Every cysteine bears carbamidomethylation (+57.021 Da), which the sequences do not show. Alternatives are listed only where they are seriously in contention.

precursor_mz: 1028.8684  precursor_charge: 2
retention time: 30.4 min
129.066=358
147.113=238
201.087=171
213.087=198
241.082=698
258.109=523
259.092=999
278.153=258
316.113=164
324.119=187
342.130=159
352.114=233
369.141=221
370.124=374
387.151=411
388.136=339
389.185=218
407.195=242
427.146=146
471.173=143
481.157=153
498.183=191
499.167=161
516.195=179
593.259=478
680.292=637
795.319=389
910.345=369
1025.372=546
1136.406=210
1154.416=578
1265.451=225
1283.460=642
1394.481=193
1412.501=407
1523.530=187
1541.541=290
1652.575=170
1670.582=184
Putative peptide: GAEEEEEEEDDDSGEEMK
Confidence: 0.99
Next best: none found
Formula: C78H117N19O44S; Explained intensity: 89%; Cleavages seen: 15 of 17; Protein: Dematin (DMTN, Q08495); Protein's organism: Homo sapiens; Precursor neutral mass: 2055.722 Da
What each peak is: b2 at 129.066; y1 at 147.113; internal-AE at 201.087; internal-EE-H2O at 241.082; b3 at 258.109; internal-EE at 259.092; y2 at 278.153; internal-GEE at 316.113; b4-H2O at 369.141; internal-EEE-H2O at 370.124; b4 at 387.151; internal-EEE at 388.136; y3-H2O at 389.185; y3 at 407.195; b5-H2O at 498.183; b5 at 516.195; y5 at 593.259; y6 at 680.292; y7 at 795.319; y8 at 910.345; y9 at 1025.372; y10-H2O at 1136.406; y10 at 1154.416; y11-H2O at 1265.451; y11 at 1283.460; y12-H2O at 1394.481; y12 at 1412.501; y13-H2O at 1523.530; y13 at 1541.541; y14-H2O at 1652.575; y14 at 1670.582

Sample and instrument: The sample comes from Homo sapiens. The protease here was trypsin. Frag. method: HCD.